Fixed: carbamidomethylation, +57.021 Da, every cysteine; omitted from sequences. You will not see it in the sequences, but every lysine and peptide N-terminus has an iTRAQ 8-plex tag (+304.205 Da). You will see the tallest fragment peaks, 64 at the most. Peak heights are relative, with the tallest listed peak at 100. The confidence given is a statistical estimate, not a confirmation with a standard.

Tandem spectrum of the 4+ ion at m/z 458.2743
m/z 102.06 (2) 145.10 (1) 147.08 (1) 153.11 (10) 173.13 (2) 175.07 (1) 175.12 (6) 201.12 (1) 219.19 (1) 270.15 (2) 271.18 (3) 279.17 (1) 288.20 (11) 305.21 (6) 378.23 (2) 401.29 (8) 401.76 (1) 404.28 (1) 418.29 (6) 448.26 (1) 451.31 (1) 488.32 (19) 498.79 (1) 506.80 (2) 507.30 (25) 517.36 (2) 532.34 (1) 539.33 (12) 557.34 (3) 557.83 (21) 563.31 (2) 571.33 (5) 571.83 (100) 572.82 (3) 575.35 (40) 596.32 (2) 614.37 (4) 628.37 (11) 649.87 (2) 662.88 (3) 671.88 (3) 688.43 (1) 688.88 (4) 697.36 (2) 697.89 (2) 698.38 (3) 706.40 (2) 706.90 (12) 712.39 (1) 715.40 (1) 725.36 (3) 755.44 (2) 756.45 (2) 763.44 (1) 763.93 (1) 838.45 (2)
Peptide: INIRPDEISSIIR
Assignment confidence: very high
Formula: C73[13C]7H140N23[15N]O24
Monoisotopic mass: 1829.0678 Da
Matched intensity: 75%
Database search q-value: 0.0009
From protein: ATP synthase subunit alpha, chloroplastic (atpA, A0T0F1)
Residues: 2-14
Observed mass: 1829.068 Da
Order not fixed by the main ion series: I3-D6
Fragment annotation:
imm E	102.06
int. SS-CO	147.08
int. IS-CO	173.13
int. SS	175.07
y1	175.12
int. IS	201.12
y2-NH3	271.18
y5-H2O(2+)	279.17
y2	288.20
y3	401.29
b1	418.29
y4	488.32
b6-NH3(2+)	498.79
b6(2+)	507.30
b2	532.34
y5-H2O	557.34
b7-NH3(2+)	563.31
b7(2+)	571.83
y5	575.35
b8(2+)	628.37
y11(2+)	649.87
b9-H2O(2+)	662.88
b9(2+)	671.88
y6	688.43
y12-H2O(2+)	697.89
y12-NH3(2+)	698.38
b10-H2O(2+)	706.40
y12(2+)	706.90
b10(2+)	715.40

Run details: The sample is from Phaeodactylum tricornutum. Sample details: material: cells. Peptides were produced with trypsin as the protease. Acquired on LTQ Orbitrap Velos.